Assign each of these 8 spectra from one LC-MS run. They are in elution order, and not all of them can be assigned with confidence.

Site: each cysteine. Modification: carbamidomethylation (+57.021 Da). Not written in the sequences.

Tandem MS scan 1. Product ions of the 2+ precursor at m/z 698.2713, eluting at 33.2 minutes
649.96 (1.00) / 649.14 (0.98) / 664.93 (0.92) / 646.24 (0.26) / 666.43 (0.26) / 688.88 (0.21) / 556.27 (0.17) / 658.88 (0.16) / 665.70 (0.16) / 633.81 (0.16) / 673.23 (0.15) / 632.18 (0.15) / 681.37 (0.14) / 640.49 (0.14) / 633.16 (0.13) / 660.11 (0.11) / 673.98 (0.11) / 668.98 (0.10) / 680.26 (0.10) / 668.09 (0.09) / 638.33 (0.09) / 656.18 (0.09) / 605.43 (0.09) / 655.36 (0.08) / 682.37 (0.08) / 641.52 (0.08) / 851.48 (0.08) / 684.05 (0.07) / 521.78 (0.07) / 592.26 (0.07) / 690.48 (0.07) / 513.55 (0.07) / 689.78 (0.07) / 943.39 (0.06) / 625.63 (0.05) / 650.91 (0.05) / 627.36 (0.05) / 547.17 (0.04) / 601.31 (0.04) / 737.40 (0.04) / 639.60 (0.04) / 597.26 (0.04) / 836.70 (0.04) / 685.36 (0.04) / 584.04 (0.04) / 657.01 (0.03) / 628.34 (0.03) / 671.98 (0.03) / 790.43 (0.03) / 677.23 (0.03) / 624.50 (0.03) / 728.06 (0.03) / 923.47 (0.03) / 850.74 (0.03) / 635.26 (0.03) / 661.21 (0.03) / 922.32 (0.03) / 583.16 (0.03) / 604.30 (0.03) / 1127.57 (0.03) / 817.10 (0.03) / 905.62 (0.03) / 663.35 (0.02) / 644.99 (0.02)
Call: ADS(+79.97)VCDGHAAGQK
Reliability: near certain, 99%
Labelled peaks: 556.27 [y(11)-H3PO4(2+)]; 605.43 [y(11)(2+)]; 649.14 [p-H3PO4(2+)]; 728.06 [b(6)]; 922.32 [b(8)]; 943.39 [y(9)]

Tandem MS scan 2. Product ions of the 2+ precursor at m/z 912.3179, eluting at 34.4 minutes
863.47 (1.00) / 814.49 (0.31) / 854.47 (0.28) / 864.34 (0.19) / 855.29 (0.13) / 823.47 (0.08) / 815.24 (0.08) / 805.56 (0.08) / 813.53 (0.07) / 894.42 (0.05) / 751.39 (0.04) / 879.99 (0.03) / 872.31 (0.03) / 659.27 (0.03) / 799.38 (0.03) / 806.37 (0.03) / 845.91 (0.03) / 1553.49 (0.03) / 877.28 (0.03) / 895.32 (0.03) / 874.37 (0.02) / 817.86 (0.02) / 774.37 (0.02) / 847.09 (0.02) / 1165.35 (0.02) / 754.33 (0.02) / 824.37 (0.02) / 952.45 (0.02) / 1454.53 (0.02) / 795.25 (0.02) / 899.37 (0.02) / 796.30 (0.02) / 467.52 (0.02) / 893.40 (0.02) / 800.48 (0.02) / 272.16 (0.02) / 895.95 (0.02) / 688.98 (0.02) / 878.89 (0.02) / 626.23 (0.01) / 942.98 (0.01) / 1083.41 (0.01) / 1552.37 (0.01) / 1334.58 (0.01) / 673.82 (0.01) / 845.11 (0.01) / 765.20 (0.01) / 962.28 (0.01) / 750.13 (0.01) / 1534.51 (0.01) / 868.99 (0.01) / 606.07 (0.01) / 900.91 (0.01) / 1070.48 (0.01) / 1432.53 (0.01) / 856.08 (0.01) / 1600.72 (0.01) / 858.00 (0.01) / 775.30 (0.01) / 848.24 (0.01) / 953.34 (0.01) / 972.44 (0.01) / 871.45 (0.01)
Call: HSS(+79.97)PHQS(+79.97)EDEEEPR
Reliability: very likely, 95%
Labelled peaks: 659.27 [y(5)]; 751.39 [y(12)-H3PO4(2+)]; 774.37 [y(6)]; 775.30 [y(6)+i]; 823.47 [b(7)-H3PO4]; 824.37 [b(7)-H3PO4+i]; 863.47 [p-H3PO4(2+)]; 972.44 [y(8)-H3PO4]; 1165.35 [b(9)]; 1334.58 [y(11)-H3PO4]; 1454.53 [b(12)-H3PO4]

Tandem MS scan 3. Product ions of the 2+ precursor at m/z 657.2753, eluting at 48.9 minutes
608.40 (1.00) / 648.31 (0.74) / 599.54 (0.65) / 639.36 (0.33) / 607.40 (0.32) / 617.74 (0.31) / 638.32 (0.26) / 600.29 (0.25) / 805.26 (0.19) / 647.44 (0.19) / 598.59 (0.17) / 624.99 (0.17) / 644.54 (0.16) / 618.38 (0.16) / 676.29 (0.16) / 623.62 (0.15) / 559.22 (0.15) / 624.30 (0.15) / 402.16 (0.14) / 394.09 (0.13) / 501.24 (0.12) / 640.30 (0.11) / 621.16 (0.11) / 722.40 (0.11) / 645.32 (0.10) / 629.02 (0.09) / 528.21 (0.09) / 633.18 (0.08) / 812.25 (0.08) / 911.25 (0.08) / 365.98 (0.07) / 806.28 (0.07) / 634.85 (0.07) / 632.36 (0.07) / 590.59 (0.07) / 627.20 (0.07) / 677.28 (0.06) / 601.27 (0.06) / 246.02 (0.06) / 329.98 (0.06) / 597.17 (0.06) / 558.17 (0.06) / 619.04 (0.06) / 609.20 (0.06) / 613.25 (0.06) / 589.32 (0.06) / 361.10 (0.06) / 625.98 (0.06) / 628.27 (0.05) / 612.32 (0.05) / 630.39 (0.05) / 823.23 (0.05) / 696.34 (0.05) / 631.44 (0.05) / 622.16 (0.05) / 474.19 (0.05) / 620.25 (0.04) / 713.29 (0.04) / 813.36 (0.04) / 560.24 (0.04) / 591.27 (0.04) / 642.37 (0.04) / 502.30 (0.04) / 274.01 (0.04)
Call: QNS(+79.97)VESDLDAR
Reliability: near certain, 98%
Labelled peaks: 246.02 [y(2)]; 361.10 [y(3)]; 474.19 [y(4)]; 589.32 [y(5)]; 608.40 [p-H3PO4(2+)]; 621.16 [b(5)-NH3]; 622.16 [b(5)-NH3+i]; 627.20 [b(6)-H3PO4]; 638.32 [b(5)]; 648.31 [p-H2O(2+)]; 676.29 [y(6)]; 677.28 [y(6)+i]; 805.26 [y(7)]; 806.28 [y(7)+i]; 812.25 [a(7)]; 823.23 [b(7)-NH3]

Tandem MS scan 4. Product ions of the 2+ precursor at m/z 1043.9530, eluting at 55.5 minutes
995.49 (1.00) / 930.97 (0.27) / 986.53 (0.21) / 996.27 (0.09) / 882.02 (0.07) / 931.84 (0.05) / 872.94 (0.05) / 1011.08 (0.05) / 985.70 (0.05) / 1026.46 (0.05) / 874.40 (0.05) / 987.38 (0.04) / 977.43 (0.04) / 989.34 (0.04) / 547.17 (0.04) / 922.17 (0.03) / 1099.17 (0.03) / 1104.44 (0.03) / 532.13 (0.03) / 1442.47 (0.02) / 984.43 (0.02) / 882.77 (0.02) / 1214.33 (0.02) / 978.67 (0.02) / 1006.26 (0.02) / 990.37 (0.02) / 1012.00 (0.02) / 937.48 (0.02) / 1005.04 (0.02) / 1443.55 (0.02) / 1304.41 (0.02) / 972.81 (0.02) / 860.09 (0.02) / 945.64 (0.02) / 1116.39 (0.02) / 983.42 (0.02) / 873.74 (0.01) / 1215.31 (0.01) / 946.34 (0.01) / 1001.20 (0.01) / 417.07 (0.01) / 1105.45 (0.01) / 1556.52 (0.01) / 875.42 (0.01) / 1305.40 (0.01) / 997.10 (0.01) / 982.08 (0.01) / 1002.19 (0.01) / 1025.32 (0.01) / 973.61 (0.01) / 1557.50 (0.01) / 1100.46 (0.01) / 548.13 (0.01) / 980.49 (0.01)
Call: IIPQEELNS(+79.97)PTS(+79.97)APSSEK
Reliability: toss-up, 50%
Close rivals: IIPQEELNS(+79.97)PTSAPSS(+79.97)EK (long shot, 15%); IIPQEELNS(+79.97)PT(+79.97)SAPSSEK (long shot, 15%); IIPQEELNS(+79.97)PTSAPS(+79.97)SEK (long shot, 10%)
Labelled peaks (first sequence): 547.17 [y(5)]; 548.13 [y(5)+i]; 882.02 [y(16)-H3PO4(2+)]; 930.97 [y(16)(2+)]; 1104.44 [b(9)]; 1105.45 [b(9)+i]; 1442.47 [b(13)-H3PO4]; 1443.55 [b(13)-H3PO4+i]

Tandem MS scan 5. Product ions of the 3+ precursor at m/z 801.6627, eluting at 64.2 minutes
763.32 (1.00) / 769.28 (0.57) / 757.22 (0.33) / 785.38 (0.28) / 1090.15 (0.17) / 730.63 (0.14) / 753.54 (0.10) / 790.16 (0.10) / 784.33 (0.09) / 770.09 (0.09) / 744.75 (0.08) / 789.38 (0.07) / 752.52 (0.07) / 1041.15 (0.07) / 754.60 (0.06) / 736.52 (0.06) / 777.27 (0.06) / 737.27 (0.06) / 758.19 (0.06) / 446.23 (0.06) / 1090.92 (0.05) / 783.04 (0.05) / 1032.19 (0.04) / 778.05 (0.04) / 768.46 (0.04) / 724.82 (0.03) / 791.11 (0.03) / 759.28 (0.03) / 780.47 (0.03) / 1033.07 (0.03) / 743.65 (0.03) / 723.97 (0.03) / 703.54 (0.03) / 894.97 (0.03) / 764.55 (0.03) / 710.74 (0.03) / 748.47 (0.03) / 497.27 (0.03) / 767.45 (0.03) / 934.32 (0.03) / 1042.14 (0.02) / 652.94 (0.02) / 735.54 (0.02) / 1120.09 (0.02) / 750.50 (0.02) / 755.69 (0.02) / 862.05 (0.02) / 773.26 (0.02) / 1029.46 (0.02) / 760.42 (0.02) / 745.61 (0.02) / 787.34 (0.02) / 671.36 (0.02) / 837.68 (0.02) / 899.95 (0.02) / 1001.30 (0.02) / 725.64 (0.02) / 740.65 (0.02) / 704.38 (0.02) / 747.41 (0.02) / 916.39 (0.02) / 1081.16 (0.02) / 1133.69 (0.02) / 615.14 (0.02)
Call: HS(+79.97)PGEITGPGGHFMTSDSS(+79.97)LTK
Reliability: long shot, 25%
Close rivals: HS(+79.97)PGEITGPGGHFMTSDS(+79.97)SLTK (long shot, 25%)
Labelled peaks (first sequence): 744.75 [b(15)-H3PO4(2+)]; 769.28 [p-H3PO4(3+)]; 784.33 [b(7)-H2O]; 1029.46 [b(20)-H3PO4(2+)]

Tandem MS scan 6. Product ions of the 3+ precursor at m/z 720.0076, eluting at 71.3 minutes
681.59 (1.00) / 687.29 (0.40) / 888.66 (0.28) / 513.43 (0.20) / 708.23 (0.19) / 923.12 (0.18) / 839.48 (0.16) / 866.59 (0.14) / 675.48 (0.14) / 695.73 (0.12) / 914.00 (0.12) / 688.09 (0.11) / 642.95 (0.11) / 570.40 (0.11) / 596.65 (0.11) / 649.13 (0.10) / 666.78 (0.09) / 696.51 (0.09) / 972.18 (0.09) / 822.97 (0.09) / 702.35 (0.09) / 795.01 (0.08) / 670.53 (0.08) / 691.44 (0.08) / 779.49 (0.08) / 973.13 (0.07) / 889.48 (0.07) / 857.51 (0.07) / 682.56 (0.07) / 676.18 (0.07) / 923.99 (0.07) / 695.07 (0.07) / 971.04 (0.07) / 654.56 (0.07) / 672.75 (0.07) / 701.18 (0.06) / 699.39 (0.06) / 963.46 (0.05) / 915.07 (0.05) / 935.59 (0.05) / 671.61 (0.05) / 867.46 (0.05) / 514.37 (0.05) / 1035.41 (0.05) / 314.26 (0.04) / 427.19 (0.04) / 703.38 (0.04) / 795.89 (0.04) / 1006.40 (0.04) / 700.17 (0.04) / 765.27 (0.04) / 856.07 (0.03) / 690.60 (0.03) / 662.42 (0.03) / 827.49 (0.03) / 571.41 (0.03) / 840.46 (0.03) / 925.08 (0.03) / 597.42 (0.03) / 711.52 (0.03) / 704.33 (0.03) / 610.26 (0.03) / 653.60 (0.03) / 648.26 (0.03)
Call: TLVLSSS(+79.97)PTS(+79.97)PTQEPLAAAK
Reliability: likely, 70%
Close rivals: TLVLSS(+79.97)SPTS(+79.97)PTQEPLAAAK (long shot, 10%); TLVLSSSPT(+79.97)S(+79.97)PTQEPLAAAK (long shot, 5%); TLVLSSS(+79.97)PT(+79.97)SPTQEPLAAAK (long shot, 5%)
Labelled peaks (first sequence): 314.26 [b(3)]; 427.19 [b(4)]; 513.43 [y(10)(2+)]; 570.40 [y(6)]; 571.41 [y(6)+i]; 596.65 [y(11)(2+)]; 681.59 [b(13)-H3PO4(2+)]; 687.29 [p-H3PO4(3+)]; 695.73 [y(13)(2+)]; 699.39 [y(7)]; 779.49 [y(14)(2+)]; 795.01 [b(14)(2+)]; 822.97 [y(15)(2+)]; 827.49 [y(8)]; 866.59 [y(16)(2+)]; 914.00 [y(17)-H2O(2+)]; 923.12 [y(17)(2+)]; 1035.41 [b(10)-H3PO4]

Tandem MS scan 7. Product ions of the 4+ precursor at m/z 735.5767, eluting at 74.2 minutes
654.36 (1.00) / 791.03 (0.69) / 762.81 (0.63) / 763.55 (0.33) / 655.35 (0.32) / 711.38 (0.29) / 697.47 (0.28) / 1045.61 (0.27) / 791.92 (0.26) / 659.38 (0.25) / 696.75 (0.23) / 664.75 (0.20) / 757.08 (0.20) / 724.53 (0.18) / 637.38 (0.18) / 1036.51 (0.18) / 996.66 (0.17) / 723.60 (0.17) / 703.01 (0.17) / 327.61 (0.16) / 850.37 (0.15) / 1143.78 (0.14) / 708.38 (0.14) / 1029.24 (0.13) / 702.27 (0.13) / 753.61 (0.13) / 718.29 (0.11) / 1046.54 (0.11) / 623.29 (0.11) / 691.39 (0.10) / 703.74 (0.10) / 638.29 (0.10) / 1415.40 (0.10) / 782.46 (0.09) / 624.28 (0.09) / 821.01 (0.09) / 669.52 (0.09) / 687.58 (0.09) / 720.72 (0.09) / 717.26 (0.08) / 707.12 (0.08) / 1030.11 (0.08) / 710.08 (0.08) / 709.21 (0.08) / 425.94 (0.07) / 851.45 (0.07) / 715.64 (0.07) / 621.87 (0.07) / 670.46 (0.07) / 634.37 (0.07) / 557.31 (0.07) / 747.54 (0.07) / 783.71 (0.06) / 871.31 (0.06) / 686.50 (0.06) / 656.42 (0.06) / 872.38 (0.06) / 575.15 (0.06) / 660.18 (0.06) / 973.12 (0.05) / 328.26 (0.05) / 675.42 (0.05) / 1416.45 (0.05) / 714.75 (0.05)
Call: TYET(+79.97)PPPS(+79.97)PGLDPTFSNQPVPPDAVR
Reliability: toss-up, 55%
Close rivals: T(+79.97)YETPPPS(+79.97)PGLDPTFSNQPVPPDAVR (long shot, 15%); TY(+79.97)ETPPPS(+79.97)PGLDPTFSNQPVPPDAVR (long shot, 15%)
Labelled peaks (first sequence): 425.94 [y(8)(2+)]; 557.31 [y(5)]; 575.15 [b(4)]; 637.38 [y(6)-NH3]; 638.29 [y(6)-NH3+i]; 654.36 [y(6)]; 655.35 [y(6)+i]; 711.38 [p-H3PO4(4+)]; 714.75 [y(13)(2+)]; 753.61 [y(7)]; 757.08 [b(13)(2+)]; 762.81 [y(14)(2+)]; 850.37 [y(8)]; 851.45 [y(8)+i]; 996.66 [b(18)-H3PO4(2+)]; 1036.51 [b(18)-H2O(2+)]; 1045.61 [b(18)(2+)]; 1143.78 [b(20)(2+)]; 1415.40 [b(12)]; 1416.45 [b(12)+i]

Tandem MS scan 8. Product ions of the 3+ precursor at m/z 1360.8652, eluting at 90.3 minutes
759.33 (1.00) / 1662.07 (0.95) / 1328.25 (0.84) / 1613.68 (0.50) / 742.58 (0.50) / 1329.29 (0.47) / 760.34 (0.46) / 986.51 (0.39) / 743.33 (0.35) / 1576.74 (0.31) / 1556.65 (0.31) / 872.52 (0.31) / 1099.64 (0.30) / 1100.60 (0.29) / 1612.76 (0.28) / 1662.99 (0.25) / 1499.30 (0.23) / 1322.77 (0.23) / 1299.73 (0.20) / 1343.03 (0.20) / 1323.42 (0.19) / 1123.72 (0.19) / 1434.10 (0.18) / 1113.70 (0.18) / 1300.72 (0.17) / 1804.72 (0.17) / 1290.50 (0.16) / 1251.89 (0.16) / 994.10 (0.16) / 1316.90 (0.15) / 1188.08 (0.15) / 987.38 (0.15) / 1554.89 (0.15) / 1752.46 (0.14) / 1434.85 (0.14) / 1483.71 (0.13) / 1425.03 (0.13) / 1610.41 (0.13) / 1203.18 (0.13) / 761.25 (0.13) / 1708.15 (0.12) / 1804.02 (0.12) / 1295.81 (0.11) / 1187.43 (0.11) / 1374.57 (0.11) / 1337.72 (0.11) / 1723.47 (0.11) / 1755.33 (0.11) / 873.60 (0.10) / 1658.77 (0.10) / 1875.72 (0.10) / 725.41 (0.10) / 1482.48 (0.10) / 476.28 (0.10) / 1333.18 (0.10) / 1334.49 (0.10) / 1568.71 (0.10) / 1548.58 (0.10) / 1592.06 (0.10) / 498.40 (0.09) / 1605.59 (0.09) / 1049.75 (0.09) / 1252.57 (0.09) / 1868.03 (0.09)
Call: DETEYEYS(+79.97)GS(+79.97)EEEEEENDSGEPSSILNLPGESTLR
Reliability: long shot, 15%
Close rivals: DETEYEYS(+79.97)GSEEEEEENDS(+79.97)GEPSSILNLPGESTLR (long shot, 10%); DET(+79.97)EYEYS(+79.97)GSEEEEEENDSGEPSSILNLPGESTLR (long shot, 10%); DET(+79.97)EYEYSGS(+79.97)EEEEEENDSGEPSSILNLPGESTLR (long shot, 10%)
Labelled peaks (first sequence): 476.28 [y(4)]; 742.58 [y(14)(2+)]; 759.33 [y(7)]; 760.34 [y(7)+i]; 872.52 [y(8)]; 873.60 [y(8)+i]; 986.51 [y(9)]; 987.38 [y(9)+i]; 1099.64 [y(10)]; 1113.70 [y(21)-H2O(2+) or b(18)-H3PO4(2+)]; 1187.43 [y(22)(2+)]; 1251.89 [y(23)(2+)]; 1290.50 [b(21)-H2O(2+)]; 1299.73 [y(12)]; 1300.72 [y(12)+i]; 1328.25 [p-H3PO4(3+)]; 1434.85 [b(24)(2+)]; 1482.48 [b(25)-H2O(2+)]; 1483.71 [y(14) or y(27)-H2O(2+)]; 1499.30 [b(26)-H3PO4(2+)]; 1610.41 [b(13)-H3PO4]; 1612.76 [y(15) or b(28)-H3PO4(2+)]; 1662.07 [b(28)(2+)]; 1804.02 [y(31)(2+)]

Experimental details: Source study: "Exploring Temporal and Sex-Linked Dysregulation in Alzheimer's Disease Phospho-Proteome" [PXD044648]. The biological source of the sample is Mus musculus. Recorded for this sample: material: hippocampus; time: 9 months of age; extract: TiO2-enriched phosphopeptides. Protease used: trypsin. These are CID spectra acquired on LTQ Orbitrap Elite. Fragment tolerance: 0.5 m/z.